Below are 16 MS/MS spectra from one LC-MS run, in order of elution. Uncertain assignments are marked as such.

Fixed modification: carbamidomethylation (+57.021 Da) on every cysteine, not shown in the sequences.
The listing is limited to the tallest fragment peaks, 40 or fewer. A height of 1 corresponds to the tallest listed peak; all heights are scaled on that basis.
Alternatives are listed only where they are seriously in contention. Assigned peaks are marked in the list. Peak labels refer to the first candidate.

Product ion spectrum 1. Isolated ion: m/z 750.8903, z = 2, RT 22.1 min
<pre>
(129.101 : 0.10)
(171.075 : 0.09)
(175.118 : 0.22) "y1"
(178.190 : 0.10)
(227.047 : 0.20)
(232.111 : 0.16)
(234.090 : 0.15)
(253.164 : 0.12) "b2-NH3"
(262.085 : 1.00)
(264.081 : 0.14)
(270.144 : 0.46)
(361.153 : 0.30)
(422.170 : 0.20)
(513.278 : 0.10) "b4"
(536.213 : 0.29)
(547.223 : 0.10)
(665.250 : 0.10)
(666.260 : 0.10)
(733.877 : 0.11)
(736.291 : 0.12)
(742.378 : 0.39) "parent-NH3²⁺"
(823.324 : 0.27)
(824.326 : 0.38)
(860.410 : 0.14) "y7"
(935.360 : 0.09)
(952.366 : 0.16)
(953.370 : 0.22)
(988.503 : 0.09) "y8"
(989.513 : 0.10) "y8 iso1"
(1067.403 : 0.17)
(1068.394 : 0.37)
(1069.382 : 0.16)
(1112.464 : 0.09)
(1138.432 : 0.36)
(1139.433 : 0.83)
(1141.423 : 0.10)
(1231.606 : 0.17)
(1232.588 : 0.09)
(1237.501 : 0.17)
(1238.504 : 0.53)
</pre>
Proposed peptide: IRNEKGEIEQER (0.90)
Modified residues: none
Calculated monoisotopic mass: 1499.7692 Da
Mass error: -2.1 ppm
Likely co-fragmented peptide: TCVADESAENCDK, 2+, precursor 749.79. Ions: b2 (262.09) | b3 (361.15) | y3 (422.17) | y4 (536.21) | y6 (736.29) | y7 (823.32) | y8 (952.37) | y10 (1138.43) | y11 (1237.50)

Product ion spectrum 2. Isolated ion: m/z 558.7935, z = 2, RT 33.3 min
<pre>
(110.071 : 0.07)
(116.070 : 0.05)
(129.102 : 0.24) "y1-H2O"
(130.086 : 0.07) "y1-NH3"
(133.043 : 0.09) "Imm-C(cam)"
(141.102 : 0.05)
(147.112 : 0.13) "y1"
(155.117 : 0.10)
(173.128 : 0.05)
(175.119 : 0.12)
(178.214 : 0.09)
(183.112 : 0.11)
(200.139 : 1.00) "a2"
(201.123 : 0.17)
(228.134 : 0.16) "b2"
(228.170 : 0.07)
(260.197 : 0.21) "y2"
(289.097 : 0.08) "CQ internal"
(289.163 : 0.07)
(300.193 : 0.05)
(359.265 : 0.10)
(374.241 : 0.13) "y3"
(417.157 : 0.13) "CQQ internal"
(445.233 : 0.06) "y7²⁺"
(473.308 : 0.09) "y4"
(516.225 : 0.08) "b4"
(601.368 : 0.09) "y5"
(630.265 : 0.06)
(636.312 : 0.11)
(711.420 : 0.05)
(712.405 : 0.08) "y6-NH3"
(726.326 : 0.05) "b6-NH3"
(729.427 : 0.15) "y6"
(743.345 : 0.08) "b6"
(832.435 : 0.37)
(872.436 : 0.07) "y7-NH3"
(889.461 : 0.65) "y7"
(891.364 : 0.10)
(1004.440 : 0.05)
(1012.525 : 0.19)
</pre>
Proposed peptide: NICQQVNIK (0.99)
Modified residues: only the fixed ones
Calculated monoisotopic mass: 1115.5757 Da
Mass error: -2.9 ppm
Species: Homo sapiens

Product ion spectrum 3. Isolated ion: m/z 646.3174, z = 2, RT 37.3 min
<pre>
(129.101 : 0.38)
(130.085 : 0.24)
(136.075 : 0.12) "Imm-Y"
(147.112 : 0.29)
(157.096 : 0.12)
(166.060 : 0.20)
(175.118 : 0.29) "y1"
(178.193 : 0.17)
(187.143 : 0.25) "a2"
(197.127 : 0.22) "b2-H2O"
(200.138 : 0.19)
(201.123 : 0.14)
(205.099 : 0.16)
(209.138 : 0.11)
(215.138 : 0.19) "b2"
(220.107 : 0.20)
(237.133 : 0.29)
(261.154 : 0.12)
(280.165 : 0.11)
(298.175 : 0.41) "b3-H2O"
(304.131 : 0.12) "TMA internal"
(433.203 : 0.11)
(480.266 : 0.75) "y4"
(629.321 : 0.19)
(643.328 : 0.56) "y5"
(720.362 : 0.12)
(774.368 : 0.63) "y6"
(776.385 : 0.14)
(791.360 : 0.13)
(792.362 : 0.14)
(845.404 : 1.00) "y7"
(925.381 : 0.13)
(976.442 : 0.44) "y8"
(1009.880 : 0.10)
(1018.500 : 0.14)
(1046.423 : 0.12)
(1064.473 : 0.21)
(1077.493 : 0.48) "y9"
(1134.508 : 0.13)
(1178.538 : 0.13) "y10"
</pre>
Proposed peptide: LTTMAMYPHAR (0.99)
Modified residues: none
Calculated monoisotopic mass: 1290.6213 Da
Mass error: -0.8 ppm
Species: Homo sapiens

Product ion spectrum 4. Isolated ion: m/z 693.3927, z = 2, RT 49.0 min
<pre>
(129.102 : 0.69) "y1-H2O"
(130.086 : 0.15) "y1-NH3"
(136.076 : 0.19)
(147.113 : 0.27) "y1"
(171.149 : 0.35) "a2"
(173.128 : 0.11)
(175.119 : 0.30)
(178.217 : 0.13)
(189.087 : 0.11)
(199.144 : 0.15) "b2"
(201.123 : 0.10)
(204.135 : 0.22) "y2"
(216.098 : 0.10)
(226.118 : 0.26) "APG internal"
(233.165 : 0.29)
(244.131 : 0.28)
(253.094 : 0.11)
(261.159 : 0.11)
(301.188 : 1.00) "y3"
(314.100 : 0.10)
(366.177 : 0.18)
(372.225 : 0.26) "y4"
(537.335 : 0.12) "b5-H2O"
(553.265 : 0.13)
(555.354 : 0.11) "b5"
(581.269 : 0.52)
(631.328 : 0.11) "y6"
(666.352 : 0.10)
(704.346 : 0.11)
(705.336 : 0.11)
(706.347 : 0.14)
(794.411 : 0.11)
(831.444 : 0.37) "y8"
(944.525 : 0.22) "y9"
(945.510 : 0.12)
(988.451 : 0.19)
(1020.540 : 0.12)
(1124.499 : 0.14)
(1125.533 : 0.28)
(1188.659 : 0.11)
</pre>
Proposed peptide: VVDKLSLCVAPGK (0.99)
Modified residues: only the fixed ones
Calculated monoisotopic mass: 1384.7748 Da
Mass error: -2.9 ppm
Species: Homo sapiens

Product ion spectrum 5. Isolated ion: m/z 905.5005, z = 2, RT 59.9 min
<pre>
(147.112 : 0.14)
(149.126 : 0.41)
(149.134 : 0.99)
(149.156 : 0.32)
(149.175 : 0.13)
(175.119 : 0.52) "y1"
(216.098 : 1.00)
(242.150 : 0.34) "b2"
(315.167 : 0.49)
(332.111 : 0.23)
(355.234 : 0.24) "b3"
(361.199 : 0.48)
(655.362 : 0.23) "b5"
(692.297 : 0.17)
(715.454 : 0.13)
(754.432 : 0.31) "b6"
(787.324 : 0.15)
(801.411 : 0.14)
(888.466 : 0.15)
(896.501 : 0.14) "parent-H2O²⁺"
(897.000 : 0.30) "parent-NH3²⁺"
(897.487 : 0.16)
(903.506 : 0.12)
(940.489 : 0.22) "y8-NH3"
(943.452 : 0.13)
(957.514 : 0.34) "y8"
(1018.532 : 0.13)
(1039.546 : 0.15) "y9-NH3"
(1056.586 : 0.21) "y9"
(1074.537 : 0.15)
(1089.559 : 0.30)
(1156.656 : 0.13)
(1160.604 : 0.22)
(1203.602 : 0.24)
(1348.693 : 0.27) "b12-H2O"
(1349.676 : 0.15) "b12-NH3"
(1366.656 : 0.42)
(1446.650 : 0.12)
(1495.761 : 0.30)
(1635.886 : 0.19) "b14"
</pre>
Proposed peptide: LQLYHVVPSAEELRR (0.90)
Modified residues: none
Calculated monoisotopic mass: 1808.9897 Da
Mass error: -1.8 ppm
Species: Homo sapiens

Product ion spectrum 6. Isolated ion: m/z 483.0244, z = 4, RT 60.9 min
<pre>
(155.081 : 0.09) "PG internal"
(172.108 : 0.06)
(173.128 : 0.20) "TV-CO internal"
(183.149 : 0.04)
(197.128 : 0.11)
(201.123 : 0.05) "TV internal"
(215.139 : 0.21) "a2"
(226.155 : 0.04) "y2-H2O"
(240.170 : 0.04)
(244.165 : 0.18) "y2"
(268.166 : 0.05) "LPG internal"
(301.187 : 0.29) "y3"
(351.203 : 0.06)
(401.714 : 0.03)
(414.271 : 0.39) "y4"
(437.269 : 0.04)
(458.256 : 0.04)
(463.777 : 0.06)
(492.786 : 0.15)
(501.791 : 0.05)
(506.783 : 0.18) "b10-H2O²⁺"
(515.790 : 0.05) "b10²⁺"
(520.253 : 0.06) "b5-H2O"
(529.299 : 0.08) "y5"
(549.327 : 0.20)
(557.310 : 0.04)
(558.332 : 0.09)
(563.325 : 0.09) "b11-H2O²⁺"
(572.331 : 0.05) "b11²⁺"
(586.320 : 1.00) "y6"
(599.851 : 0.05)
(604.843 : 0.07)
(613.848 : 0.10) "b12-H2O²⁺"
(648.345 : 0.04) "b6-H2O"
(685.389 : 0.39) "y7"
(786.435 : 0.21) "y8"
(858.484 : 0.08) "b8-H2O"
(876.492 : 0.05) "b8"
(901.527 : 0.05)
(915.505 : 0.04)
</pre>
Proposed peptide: EIGTHKPLPGITVGDIGPK (0.99)
Modified residues: none
Calculated monoisotopic mass: 1928.0731 Da
Mass error: -2.4 ppm
Species: Homo sapiens

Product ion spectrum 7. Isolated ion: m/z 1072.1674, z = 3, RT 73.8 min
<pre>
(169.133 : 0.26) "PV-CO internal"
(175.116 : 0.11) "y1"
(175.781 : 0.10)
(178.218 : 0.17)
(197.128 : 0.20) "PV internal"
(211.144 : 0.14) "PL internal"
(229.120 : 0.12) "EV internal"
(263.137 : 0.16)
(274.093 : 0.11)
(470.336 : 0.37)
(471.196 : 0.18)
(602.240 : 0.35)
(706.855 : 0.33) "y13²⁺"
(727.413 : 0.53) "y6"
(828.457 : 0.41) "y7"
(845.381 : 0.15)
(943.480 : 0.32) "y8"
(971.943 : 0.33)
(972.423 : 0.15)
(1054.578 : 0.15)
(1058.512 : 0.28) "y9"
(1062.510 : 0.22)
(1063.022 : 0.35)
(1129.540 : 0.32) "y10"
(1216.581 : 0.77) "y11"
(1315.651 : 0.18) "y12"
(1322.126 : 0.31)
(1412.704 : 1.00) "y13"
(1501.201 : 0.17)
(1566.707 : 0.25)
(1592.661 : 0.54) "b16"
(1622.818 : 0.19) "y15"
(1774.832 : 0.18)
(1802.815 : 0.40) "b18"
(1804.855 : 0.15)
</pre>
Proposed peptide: VDGETASDSESRAESAPLPVSADDTPEVLNR (0.90)
Modified residues: none
Calculated monoisotopic mass: 3213.4909 Da
Mass error: -3.3 ppm
Species: Homo sapiens

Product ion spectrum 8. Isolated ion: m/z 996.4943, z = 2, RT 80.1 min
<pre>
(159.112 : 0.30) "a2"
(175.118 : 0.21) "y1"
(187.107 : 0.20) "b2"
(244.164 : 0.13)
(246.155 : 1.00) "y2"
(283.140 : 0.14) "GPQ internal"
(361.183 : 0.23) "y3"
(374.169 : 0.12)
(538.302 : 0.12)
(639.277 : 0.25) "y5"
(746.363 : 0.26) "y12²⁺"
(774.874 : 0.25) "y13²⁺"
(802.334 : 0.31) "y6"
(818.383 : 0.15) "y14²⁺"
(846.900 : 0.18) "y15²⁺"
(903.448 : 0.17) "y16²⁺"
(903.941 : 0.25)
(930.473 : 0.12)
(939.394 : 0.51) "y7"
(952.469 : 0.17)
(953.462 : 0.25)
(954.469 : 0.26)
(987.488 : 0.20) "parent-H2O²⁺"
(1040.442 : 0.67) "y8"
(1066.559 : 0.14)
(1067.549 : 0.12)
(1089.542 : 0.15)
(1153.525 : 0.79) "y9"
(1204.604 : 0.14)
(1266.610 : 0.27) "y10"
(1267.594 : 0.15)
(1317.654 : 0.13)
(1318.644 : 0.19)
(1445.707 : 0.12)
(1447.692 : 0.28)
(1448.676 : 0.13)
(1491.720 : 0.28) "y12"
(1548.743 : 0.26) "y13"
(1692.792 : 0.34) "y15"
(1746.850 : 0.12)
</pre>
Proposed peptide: SVIGSGPQLLTHYYDDAR (0.99)
Modified residues: none
Calculated monoisotopic mass: 1990.9749 Da
Mass error: -0.4 ppm
Species: Homo sapiens

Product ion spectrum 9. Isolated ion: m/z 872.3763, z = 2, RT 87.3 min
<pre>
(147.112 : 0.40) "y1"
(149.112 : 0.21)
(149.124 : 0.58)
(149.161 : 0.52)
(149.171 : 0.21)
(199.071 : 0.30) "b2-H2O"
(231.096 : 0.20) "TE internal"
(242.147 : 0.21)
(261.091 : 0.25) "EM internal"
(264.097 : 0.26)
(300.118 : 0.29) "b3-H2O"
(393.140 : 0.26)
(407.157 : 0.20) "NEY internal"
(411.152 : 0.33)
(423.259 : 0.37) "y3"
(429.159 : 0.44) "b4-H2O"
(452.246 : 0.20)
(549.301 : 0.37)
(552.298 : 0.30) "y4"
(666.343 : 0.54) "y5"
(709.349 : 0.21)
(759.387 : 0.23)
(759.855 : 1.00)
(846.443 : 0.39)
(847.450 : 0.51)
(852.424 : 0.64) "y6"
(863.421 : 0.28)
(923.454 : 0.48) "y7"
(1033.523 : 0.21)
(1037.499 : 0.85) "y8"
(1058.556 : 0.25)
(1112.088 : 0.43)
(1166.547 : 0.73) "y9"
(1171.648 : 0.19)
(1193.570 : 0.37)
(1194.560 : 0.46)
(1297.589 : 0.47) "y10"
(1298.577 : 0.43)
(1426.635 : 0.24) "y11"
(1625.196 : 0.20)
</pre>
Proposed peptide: ESTEMENAWNEYLK (0.99)
Modified residues: none
Calculated monoisotopic mass: 1742.7458 Da
Mass error: -4.4 ppm
Species: Homo sapiens

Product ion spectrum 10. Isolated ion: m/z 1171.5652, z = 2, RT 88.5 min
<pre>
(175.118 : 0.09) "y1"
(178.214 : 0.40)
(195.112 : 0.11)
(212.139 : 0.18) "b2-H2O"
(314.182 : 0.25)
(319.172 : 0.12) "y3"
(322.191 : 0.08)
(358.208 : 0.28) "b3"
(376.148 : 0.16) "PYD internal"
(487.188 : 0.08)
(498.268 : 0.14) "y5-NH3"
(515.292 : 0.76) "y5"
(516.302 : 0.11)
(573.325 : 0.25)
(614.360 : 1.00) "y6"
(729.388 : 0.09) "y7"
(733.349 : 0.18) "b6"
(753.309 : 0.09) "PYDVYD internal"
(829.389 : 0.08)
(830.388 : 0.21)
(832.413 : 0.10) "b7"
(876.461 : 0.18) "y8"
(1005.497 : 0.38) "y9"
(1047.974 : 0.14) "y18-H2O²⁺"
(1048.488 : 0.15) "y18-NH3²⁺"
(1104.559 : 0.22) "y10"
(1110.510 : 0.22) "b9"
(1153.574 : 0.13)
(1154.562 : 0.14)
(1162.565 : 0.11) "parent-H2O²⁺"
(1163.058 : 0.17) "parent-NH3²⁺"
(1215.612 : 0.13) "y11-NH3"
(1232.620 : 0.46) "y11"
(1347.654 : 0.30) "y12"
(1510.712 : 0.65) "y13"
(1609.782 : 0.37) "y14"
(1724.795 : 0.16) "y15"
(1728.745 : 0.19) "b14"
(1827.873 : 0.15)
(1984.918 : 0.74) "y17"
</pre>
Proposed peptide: KTQPYDVYDQVEFDVPVGSR (0.99)
Modified residues: none
Calculated monoisotopic mass: 2341.1226 Da
Mass error: -2.9 ppm
Species: Homo sapiens

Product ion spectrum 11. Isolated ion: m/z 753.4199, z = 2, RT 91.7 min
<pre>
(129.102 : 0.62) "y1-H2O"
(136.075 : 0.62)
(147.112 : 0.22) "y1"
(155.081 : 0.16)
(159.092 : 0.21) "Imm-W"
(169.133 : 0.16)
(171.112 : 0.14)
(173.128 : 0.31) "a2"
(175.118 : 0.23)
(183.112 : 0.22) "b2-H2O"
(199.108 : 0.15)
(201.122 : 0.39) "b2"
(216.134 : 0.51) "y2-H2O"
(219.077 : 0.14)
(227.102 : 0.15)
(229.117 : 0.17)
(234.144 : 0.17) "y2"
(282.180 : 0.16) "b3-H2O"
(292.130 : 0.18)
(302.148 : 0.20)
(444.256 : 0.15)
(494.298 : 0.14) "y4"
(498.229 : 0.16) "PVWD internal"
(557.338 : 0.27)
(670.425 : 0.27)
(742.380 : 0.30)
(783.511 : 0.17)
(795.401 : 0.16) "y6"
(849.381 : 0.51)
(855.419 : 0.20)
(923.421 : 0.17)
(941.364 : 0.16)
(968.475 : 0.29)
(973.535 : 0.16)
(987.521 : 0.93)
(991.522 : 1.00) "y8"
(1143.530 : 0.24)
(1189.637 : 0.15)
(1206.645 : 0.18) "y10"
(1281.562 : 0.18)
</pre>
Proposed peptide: VTVSKPVWDFLSK (0.99)
Modified residues: none
Calculated monoisotopic mass: 1504.8290 Da
Mass error: -2.5 ppm
Species: Homo sapiens

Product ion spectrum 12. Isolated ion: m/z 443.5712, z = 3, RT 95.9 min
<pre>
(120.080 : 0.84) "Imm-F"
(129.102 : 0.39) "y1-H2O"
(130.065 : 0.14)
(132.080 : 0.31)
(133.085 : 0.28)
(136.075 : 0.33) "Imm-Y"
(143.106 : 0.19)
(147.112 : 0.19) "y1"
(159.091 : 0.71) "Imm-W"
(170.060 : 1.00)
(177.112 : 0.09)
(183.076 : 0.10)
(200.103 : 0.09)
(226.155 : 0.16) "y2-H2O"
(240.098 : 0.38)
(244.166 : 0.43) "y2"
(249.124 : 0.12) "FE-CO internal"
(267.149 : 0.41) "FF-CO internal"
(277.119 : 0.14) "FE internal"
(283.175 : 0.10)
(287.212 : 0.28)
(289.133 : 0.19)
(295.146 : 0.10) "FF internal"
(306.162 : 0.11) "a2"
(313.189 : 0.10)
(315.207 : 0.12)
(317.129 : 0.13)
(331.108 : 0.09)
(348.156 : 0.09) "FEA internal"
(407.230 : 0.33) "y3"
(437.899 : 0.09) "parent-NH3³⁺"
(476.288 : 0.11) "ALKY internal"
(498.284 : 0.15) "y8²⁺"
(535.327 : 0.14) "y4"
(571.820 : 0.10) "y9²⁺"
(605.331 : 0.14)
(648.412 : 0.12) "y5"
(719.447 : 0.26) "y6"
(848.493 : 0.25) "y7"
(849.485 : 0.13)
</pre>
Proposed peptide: WFFEALKYPK (0.99)
Modified residues: none
Calculated monoisotopic mass: 1327.6965 Da
Mass error: -3.6 ppm
Species: Homo sapiens

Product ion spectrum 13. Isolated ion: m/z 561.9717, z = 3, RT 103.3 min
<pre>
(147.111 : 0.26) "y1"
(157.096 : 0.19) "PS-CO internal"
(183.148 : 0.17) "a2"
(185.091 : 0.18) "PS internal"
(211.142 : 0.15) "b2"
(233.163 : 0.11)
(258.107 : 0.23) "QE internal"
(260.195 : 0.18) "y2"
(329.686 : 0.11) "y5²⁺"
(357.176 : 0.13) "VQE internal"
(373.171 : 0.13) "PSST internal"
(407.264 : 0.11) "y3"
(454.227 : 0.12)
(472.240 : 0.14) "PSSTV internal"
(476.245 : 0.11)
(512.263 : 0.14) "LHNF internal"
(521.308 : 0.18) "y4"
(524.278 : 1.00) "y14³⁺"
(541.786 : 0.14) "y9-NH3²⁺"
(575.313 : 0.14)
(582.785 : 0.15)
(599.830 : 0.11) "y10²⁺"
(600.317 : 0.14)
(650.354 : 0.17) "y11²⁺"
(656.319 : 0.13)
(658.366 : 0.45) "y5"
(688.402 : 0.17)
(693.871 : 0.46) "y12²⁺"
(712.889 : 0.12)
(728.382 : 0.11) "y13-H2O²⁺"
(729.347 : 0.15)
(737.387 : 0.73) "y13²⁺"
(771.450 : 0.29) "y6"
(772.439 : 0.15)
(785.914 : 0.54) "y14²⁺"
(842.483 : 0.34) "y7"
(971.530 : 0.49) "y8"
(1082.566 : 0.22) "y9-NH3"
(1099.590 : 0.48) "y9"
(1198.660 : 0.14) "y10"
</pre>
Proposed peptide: IPSSTVQEALHNFLK (0.99)
Modified residues: none
Calculated monoisotopic mass: 1682.8992 Da
Mass error: -3.5 ppm
Species: Homo sapiens

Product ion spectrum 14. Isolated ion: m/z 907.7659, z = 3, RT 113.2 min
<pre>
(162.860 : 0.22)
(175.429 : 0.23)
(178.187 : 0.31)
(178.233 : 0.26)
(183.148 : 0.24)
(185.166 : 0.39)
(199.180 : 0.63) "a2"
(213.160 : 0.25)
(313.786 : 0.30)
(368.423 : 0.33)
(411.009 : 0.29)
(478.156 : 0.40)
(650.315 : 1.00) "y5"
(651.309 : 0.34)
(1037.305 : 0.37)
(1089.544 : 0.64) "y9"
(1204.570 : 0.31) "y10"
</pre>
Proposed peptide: IIESYEGNSYTFIDPTQLPYNEK (0.60)

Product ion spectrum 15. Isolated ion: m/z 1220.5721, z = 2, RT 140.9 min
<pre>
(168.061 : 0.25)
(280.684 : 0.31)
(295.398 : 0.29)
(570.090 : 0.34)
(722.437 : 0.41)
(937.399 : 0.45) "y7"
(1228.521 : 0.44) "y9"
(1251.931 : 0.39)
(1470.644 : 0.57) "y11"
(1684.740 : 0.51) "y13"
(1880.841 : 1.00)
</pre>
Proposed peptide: GFLNQPVDVELYQGLWDMCR (0.90)
Modified residues: only the fixed ones
Calculated monoisotopic mass: 2439.1351 Da
Mass error: -2.2 ppm
Species: Homo sapiens

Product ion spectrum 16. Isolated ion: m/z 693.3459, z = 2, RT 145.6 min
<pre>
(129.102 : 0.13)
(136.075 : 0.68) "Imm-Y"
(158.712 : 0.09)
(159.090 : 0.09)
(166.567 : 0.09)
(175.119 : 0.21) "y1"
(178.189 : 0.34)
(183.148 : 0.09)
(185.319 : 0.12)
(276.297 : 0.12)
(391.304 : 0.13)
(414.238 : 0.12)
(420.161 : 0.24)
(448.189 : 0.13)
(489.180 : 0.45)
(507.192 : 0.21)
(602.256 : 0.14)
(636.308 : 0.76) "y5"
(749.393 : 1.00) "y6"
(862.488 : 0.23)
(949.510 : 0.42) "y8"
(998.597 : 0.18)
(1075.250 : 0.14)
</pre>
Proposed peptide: CLYSLINEAFR (0.99)
Modified residues: only the fixed ones
Calculated monoisotopic mass: 1384.6809 Da
Mass error: -2.6 ppm
Species: Homo sapiens

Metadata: Sample from Homo sapiens. The protease here was trypsin. Analysis was carried out on Orbitrap Fusion Lumos.